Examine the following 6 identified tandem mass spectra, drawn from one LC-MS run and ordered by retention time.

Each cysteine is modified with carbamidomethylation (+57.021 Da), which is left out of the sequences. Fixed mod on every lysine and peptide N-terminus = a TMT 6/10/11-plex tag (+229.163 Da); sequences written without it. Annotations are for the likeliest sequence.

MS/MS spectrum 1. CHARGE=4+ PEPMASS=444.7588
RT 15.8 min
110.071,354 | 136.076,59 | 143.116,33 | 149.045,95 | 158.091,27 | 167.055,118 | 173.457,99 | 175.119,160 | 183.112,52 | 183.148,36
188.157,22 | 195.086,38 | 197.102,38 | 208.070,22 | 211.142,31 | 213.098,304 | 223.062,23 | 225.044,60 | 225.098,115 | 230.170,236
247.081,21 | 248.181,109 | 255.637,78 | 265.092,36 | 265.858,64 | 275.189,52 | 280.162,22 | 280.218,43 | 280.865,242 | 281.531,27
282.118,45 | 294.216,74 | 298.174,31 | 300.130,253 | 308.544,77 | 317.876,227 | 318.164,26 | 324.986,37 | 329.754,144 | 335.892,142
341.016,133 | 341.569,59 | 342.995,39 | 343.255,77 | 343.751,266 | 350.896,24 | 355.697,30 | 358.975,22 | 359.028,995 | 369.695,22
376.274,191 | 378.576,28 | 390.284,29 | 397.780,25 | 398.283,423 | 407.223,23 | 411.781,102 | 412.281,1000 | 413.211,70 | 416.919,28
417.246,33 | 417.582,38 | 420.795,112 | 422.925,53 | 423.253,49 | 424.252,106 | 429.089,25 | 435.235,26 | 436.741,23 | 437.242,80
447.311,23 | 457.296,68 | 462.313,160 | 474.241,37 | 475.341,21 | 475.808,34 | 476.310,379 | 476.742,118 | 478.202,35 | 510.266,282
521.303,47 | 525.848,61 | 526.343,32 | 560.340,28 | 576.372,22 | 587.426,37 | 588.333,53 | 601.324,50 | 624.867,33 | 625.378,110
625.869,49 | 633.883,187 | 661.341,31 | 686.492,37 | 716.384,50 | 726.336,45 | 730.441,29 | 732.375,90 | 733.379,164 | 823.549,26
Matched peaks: 213.098 y(2)+ +HG | 300.130 y(3)+ +S | 413.211 y(4)+ +L | 510.266 y(5)+ +P | 255.637 y(5)++ | 726.336 y(7)+ +TD | 587.426 b(1)+ +K | 294.216 b(1)++ | 686.492 b(2)+ +V | 343.751 b(2)++ | 823.549 b(3)+ +H | 412.281 b(3)++ | 275.189 b(3)+++ | 476.310 b(4)++ +Q | 317.876 b(4)+++ | 525.848 b(5)++ +V | 350.896 b(5)+++ | 576.372 b(6)++ +T | 633.883 b(7)++ +D | 422.925 b(7)+++ | 195.086 y(2)-H2O+ | 282.118 y(3)-H2O+ | 624.867 b(7)-H2O++ | 625.378 b(7)-NH3++ | 730.441 b(9)-NH3++ | 298.174 internal PLS | 435.235 internal PLSH | 110.071 immonium H | 230.170 whole tag
Match: KVHQVTDPLSHG
Confidence: 99%
Alternatives: nothing close
Molecular formula: C73[13C]8H132N20[15N]2O22
Mass error: -1.9 ppm
Cleavages seen: 10 of 11
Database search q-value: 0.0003
Order not shown by the fragments: H11-G12

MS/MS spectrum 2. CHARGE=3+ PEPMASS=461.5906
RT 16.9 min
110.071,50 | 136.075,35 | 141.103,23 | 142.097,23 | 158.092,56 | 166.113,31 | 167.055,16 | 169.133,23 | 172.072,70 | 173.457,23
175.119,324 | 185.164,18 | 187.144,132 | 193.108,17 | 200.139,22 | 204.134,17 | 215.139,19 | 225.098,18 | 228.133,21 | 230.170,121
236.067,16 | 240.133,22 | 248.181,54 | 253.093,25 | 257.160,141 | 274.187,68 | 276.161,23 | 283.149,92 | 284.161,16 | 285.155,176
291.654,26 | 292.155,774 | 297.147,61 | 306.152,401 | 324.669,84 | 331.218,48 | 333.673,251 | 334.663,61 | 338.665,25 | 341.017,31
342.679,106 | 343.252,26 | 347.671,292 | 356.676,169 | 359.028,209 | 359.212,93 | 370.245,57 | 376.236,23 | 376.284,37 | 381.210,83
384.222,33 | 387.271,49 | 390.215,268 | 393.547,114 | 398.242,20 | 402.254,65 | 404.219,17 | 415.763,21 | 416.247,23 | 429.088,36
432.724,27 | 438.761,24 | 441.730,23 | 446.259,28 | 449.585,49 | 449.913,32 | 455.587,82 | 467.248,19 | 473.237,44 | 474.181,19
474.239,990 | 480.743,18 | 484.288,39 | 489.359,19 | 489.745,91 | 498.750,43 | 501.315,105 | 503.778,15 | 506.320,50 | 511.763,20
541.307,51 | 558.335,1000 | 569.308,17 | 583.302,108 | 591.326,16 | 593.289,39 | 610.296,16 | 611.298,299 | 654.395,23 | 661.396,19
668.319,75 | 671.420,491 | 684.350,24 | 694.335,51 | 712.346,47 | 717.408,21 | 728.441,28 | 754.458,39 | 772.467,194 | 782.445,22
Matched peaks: 175.119 y(1)+ +R | 274.187 y(2)+ +V | 387.271 y(3)+ +I | 501.315 y(4)+ +N | 558.335 y(5)+ +G | 671.420 y(6)+ +I | 772.467 y(7)+ +T | 359.212 b(1)+ +E | 474.239 b(2)+ +D | 611.298 b(3)+ +H | 306.152 b(3)++ | 712.346 b(4)+ +T | 356.676 b(4)++ | 441.730 b(6)++ +IG | 498.750 b(7)++ +N | 158.092 y(1)-NH3+ | 257.160 y(2)-NH3+ | 370.245 y(3)-NH3+ | 484.288 y(4)-NH3+ | 541.307 y(5)-NH3+ | 654.395 y(6)-NH3+ | 754.458 y(7)-H2O+ | 446.259 y(8)-H2O++ | 503.778 y(9)-H2O++ | 593.289 b(3)-H2O+ | 297.147 b(3)-H2O++ | 694.335 b(4)-H2O+ | 347.671 b(4)-H2O++ | 432.724 b(6)-H2O++ | 489.745 b(7)-H2O++ | 331.218 a(1)+ | 583.302 a(3)+ | 684.350 a(4)+ | 455.587 precursor-H2O+++ | 172.072 internal GN | 187.144 internal TI-CO | 200.139 internal NI-CO | 215.139 internal TI | 225.098 internal DH-CO | 228.133 internal NI | 253.093 internal DH | 285.155 internal IGN | 384.222 internal GNIV | 398.242 internal IGNI | 110.071 immonium H | 230.170 whole tag
Match: EDHTIGNIVR
Confidence: 99%
Alternatives: nothing close
Molecular formula: C56[13C]4H100N17[15N]O19
Mass error: -1.2 ppm
Cleavages seen: 9 of 9
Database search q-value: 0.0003
Protein: DNA-directed RNA polymerases II, IV and V subunit 11 (NRPB11, Q38859)
Species: Arabidopsis thaliana
Order not shown by the fragments: none

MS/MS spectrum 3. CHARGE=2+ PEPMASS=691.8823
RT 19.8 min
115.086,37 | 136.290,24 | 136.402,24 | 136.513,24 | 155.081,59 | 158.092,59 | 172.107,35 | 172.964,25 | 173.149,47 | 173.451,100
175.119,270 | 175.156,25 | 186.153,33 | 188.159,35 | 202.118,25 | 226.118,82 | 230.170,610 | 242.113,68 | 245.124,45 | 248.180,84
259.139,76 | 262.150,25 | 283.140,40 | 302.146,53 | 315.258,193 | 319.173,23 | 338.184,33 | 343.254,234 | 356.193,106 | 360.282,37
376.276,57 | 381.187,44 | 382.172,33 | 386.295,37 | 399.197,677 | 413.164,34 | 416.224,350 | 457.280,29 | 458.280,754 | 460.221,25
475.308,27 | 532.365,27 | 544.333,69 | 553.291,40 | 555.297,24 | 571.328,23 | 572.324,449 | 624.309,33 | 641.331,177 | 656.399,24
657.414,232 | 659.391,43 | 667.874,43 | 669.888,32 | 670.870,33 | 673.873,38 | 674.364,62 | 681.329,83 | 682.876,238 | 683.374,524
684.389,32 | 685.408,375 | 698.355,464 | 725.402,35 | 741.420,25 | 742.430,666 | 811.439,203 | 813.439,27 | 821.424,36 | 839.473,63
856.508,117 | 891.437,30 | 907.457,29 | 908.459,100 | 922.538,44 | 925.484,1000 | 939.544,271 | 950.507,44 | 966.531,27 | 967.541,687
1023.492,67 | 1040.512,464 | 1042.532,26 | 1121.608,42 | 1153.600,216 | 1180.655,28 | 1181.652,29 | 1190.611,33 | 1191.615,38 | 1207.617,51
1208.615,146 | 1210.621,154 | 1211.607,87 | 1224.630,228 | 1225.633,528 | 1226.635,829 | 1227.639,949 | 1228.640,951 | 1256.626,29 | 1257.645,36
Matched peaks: 175.119 y(1)+ +R | 262.150 y(2)+ +S | 319.173 y(3)+ +G | 416.224 y(4)+ +P | 641.331 y(6)+ +PQ | 698.355 y(7)+ +G | 811.439 y(8)+ +L | 925.484 y(9)+ +N | 1040.512 y(10)+ +D | 343.254 b(1)+ +L | 458.280 b(2)+ +D | 572.324 b(3)+ +N | 685.408 b(4)+ +L | 742.430 b(5)+ +G | 839.473 b(6)+ +P | 967.541 b(7)+ +Q | 1121.608 b(9)+ +PG | 158.092 y(1)-NH3+ | 245.124 y(2)-NH3+ | 302.146 y(3)-NH3+ | 399.197 y(4)-NH3+ | 624.309 y(6)-NH3+ | 681.329 y(7)-NH3+ | 908.459 y(9)-NH3+ | 1023.492 y(10)-NH3+ | 555.297 b(3)-NH3+ | 725.402 b(5)-NH3+ | 950.507 b(7)-NH3+ | 1191.615 b(10)-NH3+ | 315.258 a(1)+ | 544.333 a(3)+ | 657.414 a(4)+ | 939.544 a(7)+ | 682.876 precursor-H2O++ | 683.374 precursor-NH3++ | 155.081 internal GP | 226.118 internal PQ | 242.113 internal PGS | 283.140 internal GPQ | 230.170 whole tag
Match: LDNLGPQPGSR
Confidence: 99%
Alternatives: nothing close
Molecular formula: C56[13C]4H100N17[15N]O19
Mass error: -1.2 ppm
Cleavages seen: 10 of 10
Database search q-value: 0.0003
Protein: Large ribosomal subunit protein uL15c (RPL15, P25873)
Species: Arabidopsis thaliana
Order not shown by the fragments: none

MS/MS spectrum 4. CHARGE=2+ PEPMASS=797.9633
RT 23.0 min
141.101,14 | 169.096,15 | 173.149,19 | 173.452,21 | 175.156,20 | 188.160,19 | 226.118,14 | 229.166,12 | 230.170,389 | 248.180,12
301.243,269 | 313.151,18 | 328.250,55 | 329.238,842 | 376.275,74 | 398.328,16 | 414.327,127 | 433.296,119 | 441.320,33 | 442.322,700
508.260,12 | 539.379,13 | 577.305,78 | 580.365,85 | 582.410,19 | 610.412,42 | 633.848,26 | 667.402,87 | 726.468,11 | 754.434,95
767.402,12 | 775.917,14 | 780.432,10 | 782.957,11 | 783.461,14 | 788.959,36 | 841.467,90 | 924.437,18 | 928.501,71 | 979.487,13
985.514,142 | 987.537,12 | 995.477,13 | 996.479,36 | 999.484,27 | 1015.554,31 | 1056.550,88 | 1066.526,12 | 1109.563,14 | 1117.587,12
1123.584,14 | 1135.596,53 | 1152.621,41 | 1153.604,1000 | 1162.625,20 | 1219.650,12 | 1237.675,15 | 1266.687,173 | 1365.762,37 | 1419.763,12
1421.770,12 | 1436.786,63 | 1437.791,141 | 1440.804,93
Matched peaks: 376.275 y(1)+ +K | 433.296 y(2)+ +G | 580.365 y(3)+ +F | 667.402 y(4)+ +S | 754.434 y(5)+ +S | 841.467 y(6)+ +S | 928.501 y(7)+ +S | 985.514 y(8)+ +G | 1056.550 y(9)+ +A | 1153.604 y(10)+ +P | 577.305 y(10)++ | 1266.687 y(11)+ +I | 633.848 y(11)++ | 329.238 b(1)+ +V | 442.322 b(2)+ +I | 539.379 b(3)+ +P | 610.412 b(4)+ +A | 1015.554 b(9)+ | 1162.625 b(10)+ +F | 1219.650 b(11)+ +G | 1135.596 y(10)-H2O+ | 301.243 a(1)+ | 414.327 a(2)+ | 788.959 precursor-H2O++ | 141.101 internal PA-CO | 169.096 internal PA | 226.118 internal PAG | 313.151 internal PAGS | 230.170 whole tag
Match: VIPAGSSSSFGK
Confidence: 99%
Alternatives: nothing close
Molecular formula: C66[13C]8H121N15[15N]2O21
Mass error: -0.7 ppm
Cleavages seen: 11 of 11
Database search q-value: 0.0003
Protein: Small ribosomal subunit protein uS17z (RPS11A, P16181)
Species: Arabidopsis thaliana
Order not shown by the fragments: none

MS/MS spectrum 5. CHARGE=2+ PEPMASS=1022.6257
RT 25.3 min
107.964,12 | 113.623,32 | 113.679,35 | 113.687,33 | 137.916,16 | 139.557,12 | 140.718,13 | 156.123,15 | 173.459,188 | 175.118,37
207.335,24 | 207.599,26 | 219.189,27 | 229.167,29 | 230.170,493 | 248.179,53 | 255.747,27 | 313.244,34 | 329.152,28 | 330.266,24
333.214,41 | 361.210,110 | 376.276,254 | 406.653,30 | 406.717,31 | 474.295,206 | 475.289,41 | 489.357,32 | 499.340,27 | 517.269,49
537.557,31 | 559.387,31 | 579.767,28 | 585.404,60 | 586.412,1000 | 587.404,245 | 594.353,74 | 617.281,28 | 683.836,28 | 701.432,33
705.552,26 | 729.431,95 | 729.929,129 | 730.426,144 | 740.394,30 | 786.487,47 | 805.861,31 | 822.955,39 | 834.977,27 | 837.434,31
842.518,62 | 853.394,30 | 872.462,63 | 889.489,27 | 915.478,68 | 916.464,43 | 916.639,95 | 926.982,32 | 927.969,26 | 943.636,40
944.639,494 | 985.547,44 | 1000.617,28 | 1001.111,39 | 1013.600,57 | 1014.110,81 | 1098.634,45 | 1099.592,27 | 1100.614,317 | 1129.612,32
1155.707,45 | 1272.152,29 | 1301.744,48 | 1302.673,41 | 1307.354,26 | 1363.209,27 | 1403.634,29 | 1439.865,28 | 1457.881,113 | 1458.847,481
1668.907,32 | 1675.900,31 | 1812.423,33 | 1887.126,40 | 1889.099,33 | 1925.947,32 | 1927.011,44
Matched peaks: 376.276 y(1)+ +K | 489.357 y(2)+ +L | 586.412 y(3)+ +P | 701.432 y(4)+ +D | 1100.614 y(8)+ | 1457.881 y(9)+ +K | 729.431 y(9)++ | 842.518 y(11)++ +LI | 361.210 b(1)+ +M | 474.295 b(2)+ +L | 944.639 b(4)+ +IK | 1458.847 b(9)+ | 729.929 b(9)++ | 834.977 b(11)++ +PL | 985.547 y(7)-H2O+ | 1439.865 y(9)-H2O+ | 333.214 a(1)+ | 559.387 a(3)+ | 916.639 a(4)+ | 1014.110 precursor-NH3++ | 230.170 whole tag | 730.426 b(9)++ isotope
Match: MLIKPNSTDPLK
Confidence: 99%
Alternatives: nothing close
Molecular formula: C84[13C]12H165N18[15N]3O24S
Mass error: -0.1 ppm
Cleavages seen: 8 of 11
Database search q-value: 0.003
Order not shown by the fragments: P5-T8

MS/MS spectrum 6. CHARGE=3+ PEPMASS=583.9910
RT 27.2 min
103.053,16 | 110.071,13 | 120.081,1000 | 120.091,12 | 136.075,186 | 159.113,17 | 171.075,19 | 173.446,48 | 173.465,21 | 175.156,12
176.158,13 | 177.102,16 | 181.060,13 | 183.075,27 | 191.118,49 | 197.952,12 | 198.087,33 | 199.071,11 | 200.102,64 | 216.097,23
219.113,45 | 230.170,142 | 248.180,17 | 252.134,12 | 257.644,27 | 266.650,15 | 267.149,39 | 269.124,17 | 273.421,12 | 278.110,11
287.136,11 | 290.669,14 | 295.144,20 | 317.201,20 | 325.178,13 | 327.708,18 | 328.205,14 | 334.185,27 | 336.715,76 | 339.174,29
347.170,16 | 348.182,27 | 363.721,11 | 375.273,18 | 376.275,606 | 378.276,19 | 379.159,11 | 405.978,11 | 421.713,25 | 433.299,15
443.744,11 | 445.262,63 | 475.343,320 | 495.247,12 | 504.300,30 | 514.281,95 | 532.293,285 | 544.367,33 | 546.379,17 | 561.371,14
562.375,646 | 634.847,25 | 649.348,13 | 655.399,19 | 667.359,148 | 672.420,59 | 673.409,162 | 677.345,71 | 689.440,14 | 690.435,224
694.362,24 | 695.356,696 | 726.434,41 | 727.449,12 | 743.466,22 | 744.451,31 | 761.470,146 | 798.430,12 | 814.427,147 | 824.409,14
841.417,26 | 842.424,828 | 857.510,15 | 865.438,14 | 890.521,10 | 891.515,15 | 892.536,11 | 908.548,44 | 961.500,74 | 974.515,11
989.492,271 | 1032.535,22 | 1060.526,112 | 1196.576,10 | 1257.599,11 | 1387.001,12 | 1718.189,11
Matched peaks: 376.275 y(1)+ +K | 475.343 y(2)+ +V | 562.375 y(3)+ +S | 690.435 y(4)+ +Q | 761.470 y(5)+ +A | 908.548 y(6)+ +F | 317.201 b(1)+ +S | 445.262 b(2)+ +Q | 532.293 b(3)+ +S | 695.356 b(4)+ +Y | 842.424 b(5)+ +F | 989.492 b(6)+ +F | 1060.526 b(7)+ +A | 544.367 y(3)-H2O+ | 672.420 y(4)-H2O+ | 673.409 y(4)-NH3+ | 336.715 y(4)-H2O++ | 743.466 y(5)-H2O+ | 744.451 y(5)-NH3+ | 890.521 y(6)-H2O+ | 891.515 y(6)-NH3+ | 514.281 b(3)-H2O+ | 677.345 b(4)-H2O+ | 824.409 b(5)-H2O+ | 1257.599 b(9)-H2O+ | 504.300 a(3)+ | 667.359 a(4)+ | 814.427 a(5)+ | 961.500 a(6)+ | 1032.535 a(7)+ | 191.118 internal FA-CO | 198.087 internal QS-H2O | 200.102 internal AQ | 216.097 internal QS | 219.113 internal FA | 267.149 internal FF-CO | 269.124 internal AQS-H2O | 287.136 internal AQS | 295.144 internal FF | 347.170 internal FAQ | 379.159 internal QSY | 120.081 immonium F | 136.075 immonium Y | 230.170 whole tag
Match: SQSYFFAQSVK
Confidence: 99%
Alternatives: nothing close
Molecular formula: C76[13C]8H126N16[15N]2O22
Mass error: +0.5 ppm
Cleavages seen: 10 of 10
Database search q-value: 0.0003
Order not shown by the fragments: none

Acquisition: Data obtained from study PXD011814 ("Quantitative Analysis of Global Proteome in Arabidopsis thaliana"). Sample source (organism): Arabidopsis thaliana. The sample: material: seedling. Proteolysis was carried out with trypsin. The spectra come from Q Exactive, and fragmentation was by HCD.